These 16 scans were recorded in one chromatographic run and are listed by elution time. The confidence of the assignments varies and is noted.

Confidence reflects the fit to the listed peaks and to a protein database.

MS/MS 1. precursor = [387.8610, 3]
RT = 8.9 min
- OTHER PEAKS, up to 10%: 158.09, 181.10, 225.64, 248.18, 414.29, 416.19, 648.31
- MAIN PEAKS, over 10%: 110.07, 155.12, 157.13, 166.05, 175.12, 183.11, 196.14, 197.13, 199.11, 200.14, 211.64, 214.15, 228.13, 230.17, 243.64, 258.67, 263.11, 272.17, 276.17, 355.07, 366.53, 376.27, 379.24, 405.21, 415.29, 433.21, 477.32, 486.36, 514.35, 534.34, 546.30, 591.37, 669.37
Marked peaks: 175.12 -> y1 +R | 276.17 -> y2 +T | 405.21 -> y3 +E | 648.31 -> y5 +GW | 158.09 -> y1-NH3 | 366.53 -> p-CH4SO+++ | 110.07 -> Imm-H | 230.17 -> intact tag
Proposed peptides:
#1 [+229.1629]-M[+15.9949]HGWETR [0.90]
Error: +1.0 ppm; Observed mass: 1160.561 Da; Order taken from the database: M1-H2, G3-W4

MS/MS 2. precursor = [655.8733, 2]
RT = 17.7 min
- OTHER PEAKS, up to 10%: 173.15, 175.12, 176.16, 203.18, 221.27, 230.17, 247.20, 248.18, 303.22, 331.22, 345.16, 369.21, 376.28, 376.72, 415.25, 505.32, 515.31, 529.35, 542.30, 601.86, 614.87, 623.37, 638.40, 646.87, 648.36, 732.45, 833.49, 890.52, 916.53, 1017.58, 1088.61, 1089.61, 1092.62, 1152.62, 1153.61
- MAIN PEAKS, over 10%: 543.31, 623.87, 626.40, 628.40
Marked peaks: 376.28 -> y1 +K[+229.1629] | 505.32 -> y2 +E | 732.45 -> y5 +GGI | 833.49 -> y6 +T | 331.22 -> b1 +[+229.1629]-T | 916.53 -> y7-CH4SO | 303.22 -> a1 | 623.87 -> p-CH4SO++ | 646.87 -> p-H2O++ | 230.17 -> intact tag
Proposed peptides:
#1 [+229.1629]-TM[+15.9949]TGGIEK[+229.1629] [0.85]
Error: +0.2 ppm; Protein: Dihydroxy-acid dehydratase (ilvD, A0A6P1ZKK4); Species: Oceanidesulfovibrio marinus; Observed mass: 1309.732 Da; Order taken from the database: G4-I6

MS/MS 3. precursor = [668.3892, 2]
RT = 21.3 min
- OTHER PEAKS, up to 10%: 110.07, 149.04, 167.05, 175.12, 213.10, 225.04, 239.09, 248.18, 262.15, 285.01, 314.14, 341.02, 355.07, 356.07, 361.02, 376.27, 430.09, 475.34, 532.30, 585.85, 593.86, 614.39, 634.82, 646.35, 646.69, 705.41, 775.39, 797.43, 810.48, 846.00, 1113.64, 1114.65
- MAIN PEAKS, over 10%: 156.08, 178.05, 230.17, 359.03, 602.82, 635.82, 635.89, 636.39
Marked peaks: 376.27 -> y1 +K[+229.1629] | 475.34 -> y2 +V | 797.43 -> b5-CH4SO | 636.39 -> p-CH4SO++ | 230.17 -> intact tag
Proposed peptides:
#1 [+229.1629]-M[+15.9949]QQIDVK[+229.1629] [0.90]
Error: +0.4 ppm; Protein: YjbQ family protein (DQK91_13945, A0A6P1ZEQ6); Species: Oceanidesulfovibrio marinus; Observed mass: 1334.764 Da; Order taken from the database: M1-D5

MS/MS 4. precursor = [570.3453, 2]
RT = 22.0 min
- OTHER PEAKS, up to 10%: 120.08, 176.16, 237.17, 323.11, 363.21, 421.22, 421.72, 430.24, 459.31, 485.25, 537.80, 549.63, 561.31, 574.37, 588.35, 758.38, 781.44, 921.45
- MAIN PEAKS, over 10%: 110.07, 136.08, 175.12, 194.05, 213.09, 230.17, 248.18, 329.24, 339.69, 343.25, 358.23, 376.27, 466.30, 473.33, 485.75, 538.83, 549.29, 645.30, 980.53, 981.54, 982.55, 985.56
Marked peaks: 376.27 -> y1 +K[+229.1629] | 358.23 -> b2 +[+229.1629]-AG | 459.31 -> y2-H2O | 120.08 -> Imm-F | 230.17 -> intact tag
Proposed peptides:
#1 [+229.1629]-AGFSATK[+229.1629] [0.85]
Error: +0.7 ppm; Observed mass: 1138.676 Da; Order taken from the database: A1-G2, F3-T6

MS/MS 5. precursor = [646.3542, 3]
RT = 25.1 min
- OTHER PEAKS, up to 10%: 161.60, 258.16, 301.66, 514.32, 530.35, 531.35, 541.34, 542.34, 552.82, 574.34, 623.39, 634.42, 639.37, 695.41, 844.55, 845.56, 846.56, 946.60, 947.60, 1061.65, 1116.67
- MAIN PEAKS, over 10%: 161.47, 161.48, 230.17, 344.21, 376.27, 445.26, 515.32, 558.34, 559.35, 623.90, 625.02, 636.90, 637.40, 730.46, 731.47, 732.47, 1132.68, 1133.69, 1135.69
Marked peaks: 552.82 -> b7++ | 695.41 -> b10++ +TAL | 258.16 -> y2-CH4SO | 625.02 -> p-CH4SO+++ | 230.17 -> intact tag
Proposed peptides:
#1 [+229.1629]-RIPEHLETALPEM[+15.9949]R [0.60]
Observed mass: 1936.041 Da

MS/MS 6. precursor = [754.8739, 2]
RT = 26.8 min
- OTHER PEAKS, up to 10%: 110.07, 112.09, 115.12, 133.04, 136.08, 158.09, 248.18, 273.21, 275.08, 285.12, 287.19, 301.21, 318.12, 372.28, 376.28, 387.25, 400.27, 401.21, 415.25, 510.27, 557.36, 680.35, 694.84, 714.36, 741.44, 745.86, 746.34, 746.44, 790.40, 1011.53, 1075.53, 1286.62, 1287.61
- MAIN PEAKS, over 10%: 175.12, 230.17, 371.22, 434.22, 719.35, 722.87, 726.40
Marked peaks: 175.12 -> y1 +R | 434.22 -> y3 +VC[+57.0215] | 719.35 -> y6 +IGD | 287.19 -> b1 +[+229.1629]-G | 415.25 -> b2 +Q | 790.40 -> b5 +M[+15.9949]ID | 1075.53 -> b8 +IGD | 158.09 -> y1-NH3 | 318.12 -> y2-NH3 | 726.40 -> b5-CH4SO | 1011.53 -> b8-CH4SO | 387.25 -> a2 | 722.87 -> p-CH4SO++ | 112.09 -> Imm-R-NH3 | 133.04 -> Imm-C(cam) | 230.17 -> intact tag
Proposed peptides:
#1 [+229.1629]-GQM[+15.9949]IDIGDVC[+57.0215]R [0.99]
Error: +0.4 ppm; Observed mass: 1507.733 Da; Order taken from the database: M3-D5, I6-D8, V9-C10

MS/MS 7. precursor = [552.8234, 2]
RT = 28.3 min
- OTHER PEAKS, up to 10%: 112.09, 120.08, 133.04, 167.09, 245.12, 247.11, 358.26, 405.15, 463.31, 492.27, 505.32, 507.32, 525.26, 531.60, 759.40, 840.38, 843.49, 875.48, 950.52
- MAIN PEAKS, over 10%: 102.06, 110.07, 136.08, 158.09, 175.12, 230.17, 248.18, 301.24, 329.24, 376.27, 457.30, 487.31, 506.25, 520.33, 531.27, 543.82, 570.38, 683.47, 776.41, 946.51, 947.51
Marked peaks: 175.12 -> y1 +R | 776.41 -> y6 | 329.24 -> b1 +[+229.1629]-V | 457.30 -> b2 +Q | 570.38 -> b3 +I | 683.47 -> b4 +L | 843.49 -> b5 +C[+57.0215] | 158.09 -> y1-NH3 | 245.12 -> y2-NH3 | 405.15 -> y3-NH3 | 301.24 -> a1 | 543.82 -> p-H2O++ | 112.09 -> Imm-R-NH3 | 133.04 -> Imm-C(cam) | 230.17 -> intact tag
Proposed peptides:
#1 [+229.1629]-VQILC[+57.0215]SR [0.99]
Error: -0.1 ppm; Protein: Serine hydroxymethyltransferase (glyA, A0ABX6NLR3); Species: Oceanidesulfovibrio marinus; Observed mass: 1103.632 Da; Order taken from the database: none

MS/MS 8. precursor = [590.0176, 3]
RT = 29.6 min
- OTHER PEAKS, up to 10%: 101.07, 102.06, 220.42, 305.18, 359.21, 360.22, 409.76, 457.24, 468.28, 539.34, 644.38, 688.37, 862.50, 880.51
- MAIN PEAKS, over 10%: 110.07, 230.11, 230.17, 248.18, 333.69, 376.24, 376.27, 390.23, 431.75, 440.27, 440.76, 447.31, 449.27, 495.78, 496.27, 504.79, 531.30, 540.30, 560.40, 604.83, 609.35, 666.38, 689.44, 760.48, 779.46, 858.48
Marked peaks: 376.27 -> y1 +K[+229.1629] | 447.31 -> y2 +A | 560.40 -> y3 +I | 689.44 -> y4 +E | 760.48 -> y5 +A | 359.21 -> b1 +[+229.1629]-E | 496.27 -> b2 +H | 609.35 -> b3 +L | 305.18 -> b3++ | 666.38 -> b4 +G | 333.69 -> b4++ | 779.46 -> b5 +L | 390.23 -> b5++ | 880.51 -> b6 +T | 440.76 -> b6++ | 504.79 -> b7++ +Q | 540.30 -> b8++ +A | 604.83 -> b9++ +E | 862.50 -> b6-H2O | 431.75 -> b6-H2O++ | 495.78 -> b7-H2O++ | 531.30 -> b8-H2O++ | 468.28 -> a2 | 230.11 -> TQ internal | 101.07 -> Imm-Q | 102.06 -> Imm-E | 110.07 -> Imm-H | 230.17 -> intact tag
Proposed peptides:
#1 [+229.1629]-EHLGLTQAEIAK[+229.1629] [0.99]
Error: +0.8 ppm; Protein: Helix-turn-helix transcriptional regulator (E8L03_15480, A0ABX6NHY1); Species: Oceanidesulfovibrio marinus; Observed mass: 1767.031 Da; Order taken from the database: none

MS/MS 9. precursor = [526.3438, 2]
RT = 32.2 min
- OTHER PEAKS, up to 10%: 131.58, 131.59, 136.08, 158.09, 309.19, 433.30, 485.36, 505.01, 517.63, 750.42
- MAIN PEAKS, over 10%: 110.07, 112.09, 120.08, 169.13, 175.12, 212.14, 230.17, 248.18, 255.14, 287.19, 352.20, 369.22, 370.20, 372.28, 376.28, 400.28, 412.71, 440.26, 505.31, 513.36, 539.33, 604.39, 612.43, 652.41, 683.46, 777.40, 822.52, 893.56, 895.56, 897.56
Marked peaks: 175.12 -> y1 +R | 369.22 -> y3 +PP | 440.26 -> y4 +A | 539.33 -> y5 +V | 652.41 -> y6 +I | 287.19 -> b1 +[+229.1629]-G | 400.28 -> b2 +L | 513.36 -> b3 +I | 612.43 -> b4 +V | 683.46 -> b5 +A | 158.09 -> y1-NH3 | 255.14 -> y2-NH3 | 352.20 -> y3-NH3 | 372.28 -> a2 | 485.36 -> a3 | 112.09 -> Imm-R-NH3 | 230.17 -> intact tag
Proposed peptides:
#1 [+229.1629]-GLIVAPPR [0.99]
Error: -2.1 ppm; Protein: Transcription termination factor Rho (rho, A0A6P1ZIF2); Species: Oceanidesulfovibrio marinus; Observed mass: 1050.673 Da; Order taken from the database: none

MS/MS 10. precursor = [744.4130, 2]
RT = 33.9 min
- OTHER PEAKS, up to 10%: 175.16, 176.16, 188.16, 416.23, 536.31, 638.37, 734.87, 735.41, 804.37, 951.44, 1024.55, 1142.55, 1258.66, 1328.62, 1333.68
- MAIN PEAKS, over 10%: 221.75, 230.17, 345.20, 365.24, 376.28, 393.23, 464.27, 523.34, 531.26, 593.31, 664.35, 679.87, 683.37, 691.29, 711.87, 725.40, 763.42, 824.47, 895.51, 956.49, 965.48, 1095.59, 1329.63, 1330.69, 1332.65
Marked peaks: 376.28 -> y1 +K[+229.1629] | 523.34 -> y2 +F | 638.37 -> y3 +D | 725.40 -> y4 +S | 824.47 -> y5 +V | 895.51 -> y6 +A | 1024.55 -> y7 +E | 1095.59 -> y8 +A | 393.23 -> b1 +[+229.1629]-Y | 464.27 -> b2 +A | 593.31 -> b3 +E | 664.35 -> b4 +A | 763.42 -> b5 +V | 965.48 -> b7 +SD | 365.24 -> a1 | 735.41 -> p-H2O++ | 230.17 -> intact tag
Proposed peptides:
#1 [+229.1629]-YAEAVSDFK[+229.1629] [0.99]
Error: +2.8 ppm; Observed mass: 1486.811 Da; Order taken from the database: none
Further peaks fit a co-eluting peptide: [+229.1629]-DADC[+57.0215]IFC[+57.0215]K[+229.1629]/2 at m/z 743.88, with 416.23 -> b2 | 531.26 -> b3 | 536.31 -> y2 | 683.37 -> y3 | 691.29 -> b4 | 804.37 -> b5 | 951.44 -> b6 | 956.49 -> y5 | 1142.55 -> y7

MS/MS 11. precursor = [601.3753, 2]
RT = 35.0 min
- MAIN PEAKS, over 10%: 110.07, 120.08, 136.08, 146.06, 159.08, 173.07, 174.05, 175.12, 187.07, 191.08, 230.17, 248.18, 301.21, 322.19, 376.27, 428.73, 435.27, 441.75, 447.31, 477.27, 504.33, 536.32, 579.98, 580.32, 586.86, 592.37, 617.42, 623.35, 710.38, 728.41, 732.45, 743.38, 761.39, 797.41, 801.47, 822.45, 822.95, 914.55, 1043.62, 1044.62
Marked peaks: 175.12 -> y1 +R | 801.47 -> b6 | 914.55 -> b7 +L | 592.37 -> p-H2O++ | 230.17 -> intact tag
Proposed peptides:
#1 [+229.1629]-TTLGQALLR [0.90]
Error: -2.7 ppm; Observed mass: 1200.736 Da; Order taken from the database: T1-A6

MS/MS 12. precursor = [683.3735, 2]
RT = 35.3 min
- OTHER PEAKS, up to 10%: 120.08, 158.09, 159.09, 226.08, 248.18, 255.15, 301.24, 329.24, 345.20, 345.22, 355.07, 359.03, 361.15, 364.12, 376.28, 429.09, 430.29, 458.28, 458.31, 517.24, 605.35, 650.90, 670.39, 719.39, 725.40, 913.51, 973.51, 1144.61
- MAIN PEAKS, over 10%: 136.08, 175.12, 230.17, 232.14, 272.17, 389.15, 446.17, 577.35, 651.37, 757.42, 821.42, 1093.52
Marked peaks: 175.12 -> y1 +R | 577.35 -> y5 | 329.24 -> b1 +[+229.1629]-V | 430.29 -> b2 +T | 973.51 -> b7 | 158.09 -> y1-NH3 | 725.40 -> b5-CH4SO | 301.24 -> a1 | 651.37 -> p-CH4SO++ | 120.08 -> Imm-F | 230.17 -> intact tag
Proposed peptides:
#1 [+229.1629]-VTPM[+15.9949]DIAFAR [0.90]
Error: -0.0 ppm; Observed mass: 1364.732 Da; Order taken from the database: P3-D5, I6-A7, F8-A9

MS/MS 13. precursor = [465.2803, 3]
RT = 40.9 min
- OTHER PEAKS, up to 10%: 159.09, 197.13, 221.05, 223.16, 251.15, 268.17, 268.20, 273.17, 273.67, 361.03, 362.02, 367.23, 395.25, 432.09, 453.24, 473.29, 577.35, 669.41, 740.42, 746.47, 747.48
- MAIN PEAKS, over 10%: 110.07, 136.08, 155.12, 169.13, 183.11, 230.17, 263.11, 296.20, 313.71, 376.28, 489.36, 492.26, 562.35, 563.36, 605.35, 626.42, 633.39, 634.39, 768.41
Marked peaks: 376.28 -> y1 +K[+229.1629] | 489.36 -> y2 +L | 626.42 -> y3 +H | 313.71 -> y3++ | 395.25 -> y4++ +Y | 492.26 -> b2 +[+229.1629]-FD | 605.35 -> b3 +I | 768.41 -> b4 +Y | 453.24 -> b5++ +H | 577.35 -> a3 | 740.42 -> a4 | 223.16 -> HL-CO internal | 251.15 -> HL internal | 110.07 -> Imm-H | 136.08 -> Imm-Y | 230.17 -> intact tag
Proposed peptides:
#1 [+229.1629]-FDIYHLK[+229.1629] [0.99]
Error: +1.4 ppm; Protein: Histidine kinase-, DNA gyrase B-, and HSP90-like ATPase (E8L03_11390, A0ABX6NH80); Species: Oceanidesulfovibrio marinus; Observed mass: 1392.819 Da; Order taken from the database: F1-D2

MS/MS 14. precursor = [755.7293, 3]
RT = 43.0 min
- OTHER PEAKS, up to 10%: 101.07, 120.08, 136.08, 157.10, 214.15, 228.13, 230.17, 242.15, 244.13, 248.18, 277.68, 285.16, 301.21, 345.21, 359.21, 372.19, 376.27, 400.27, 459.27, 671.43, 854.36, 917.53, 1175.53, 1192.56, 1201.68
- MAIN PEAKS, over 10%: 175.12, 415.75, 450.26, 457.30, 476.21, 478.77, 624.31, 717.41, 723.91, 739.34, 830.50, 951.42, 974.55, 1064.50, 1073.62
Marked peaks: 175.12 -> y1 +R | 624.31 -> y5 | 739.34 -> y6 +D | 854.36 -> y7 +D | 951.42 -> y8 +P | 476.21 -> y8++ | 1064.50 -> y9 +I | 1192.56 -> y10 +Q | 301.21 -> b1 +[+229.1629]-A | 400.27 -> b2 +V | 457.30 -> b3 +G | 717.41 -> b5 +PY | 830.50 -> b6 +L | 917.53 -> b7 +S | 974.55 -> b8 +G | 1073.62 -> b9 +V | 1201.68 -> b10 +Q | 1175.53 -> y10-NH3 | 157.10 -> VG internal | 214.15 -> QI-CO internal | 228.13 -> VQ internal | 242.15 -> QI internal | 244.13 -> SGV internal | 285.16 -> GVQ internal | 372.19 -> SGVQ internal | 101.07 -> Imm-Q | 136.08 -> Imm-Y | 230.17 -> intact tag
Proposed peptides:
#1 [+229.1629]-AVGPYLSGVQIPDDNTAYR [0.99]
Error: +0.9 ppm; Observed mass: 2264.166 Da; Order taken from the database: P4-Y5, N15-Y18

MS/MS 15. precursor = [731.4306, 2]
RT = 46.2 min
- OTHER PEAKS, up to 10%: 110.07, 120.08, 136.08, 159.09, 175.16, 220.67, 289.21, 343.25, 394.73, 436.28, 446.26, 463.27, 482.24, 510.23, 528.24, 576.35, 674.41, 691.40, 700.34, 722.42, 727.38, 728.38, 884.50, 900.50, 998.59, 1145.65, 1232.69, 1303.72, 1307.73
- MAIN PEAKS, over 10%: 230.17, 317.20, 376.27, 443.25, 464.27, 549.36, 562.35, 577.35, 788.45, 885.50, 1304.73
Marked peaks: 376.27 -> y1 +K[+229.1629] | 562.35 -> y2 +W | 691.40 -> y3 +E | 788.45 -> y4 +P | 394.73 -> y4++ | 885.50 -> y5 +P | 443.25 -> y5++ | 998.59 -> y6 +I | 1145.65 -> y7 +F | 317.20 -> b1 +[+229.1629]-S | 464.27 -> b2 +F | 577.35 -> b3 +I | 674.41 -> b4 +P | 900.50 -> b6 +PE | 446.26 -> b2-H2O | 289.21 -> a1 | 436.28 -> a2 | 549.36 -> a3 | 722.42 -> p-H2O++ | 510.23 -> PPEW internal | 120.08 -> Imm-F | 159.09 -> Imm-W | 230.17 -> intact tag
Proposed peptides:
#1 [+229.1629]-SFIPPEWK[+229.1629] [0.99]
Error: +2.3 ppm; Observed mass: 1460.847 Da; Order taken from the database: none

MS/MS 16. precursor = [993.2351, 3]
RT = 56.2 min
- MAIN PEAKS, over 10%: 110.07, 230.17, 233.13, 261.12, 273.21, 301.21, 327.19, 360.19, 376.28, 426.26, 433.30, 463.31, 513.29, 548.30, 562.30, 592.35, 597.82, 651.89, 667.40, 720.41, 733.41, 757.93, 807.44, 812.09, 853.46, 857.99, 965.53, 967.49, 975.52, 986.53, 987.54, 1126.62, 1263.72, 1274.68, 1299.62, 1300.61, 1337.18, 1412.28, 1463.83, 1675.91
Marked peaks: 376.28 -> y1 +K[+229.1629] | 433.30 -> y2 +G | 667.40 -> y4 +YA | 853.46 -> y6 +AD | 1263.72 -> y10 | 1463.83 -> y12 +LS | 1675.91 -> y14 +PD | 301.21 -> b1 +[+229.1629]-A | 513.29 -> b3 +PD | 651.89 -> b8++ | 757.93 -> b10++ +PD | 857.99 -> b12++ +LS | 273.21 -> a1 | 987.54 -> p-NH3+++ | 230.17 -> intact tag
Proposed peptides:
#1 [+229.1629]-APDFTALK[+229.1629]PDLSPVTLADYAGK[+229.1629] [0.90]
Error: +1.8 ppm; Observed mass: 2976.683 Da; Order taken from the database: P2-D3, F4-K8, P9-D10, L11-S12, P13-L16, A17-D18, Y19-A20

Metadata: Sample: Oceanidesulfovibrio marinus. Sample details: run type: fraction series; strain: CS1; material: cells. The protease used was trypsin. Instrument: Q Exactive Plus; fragmentation: HCD.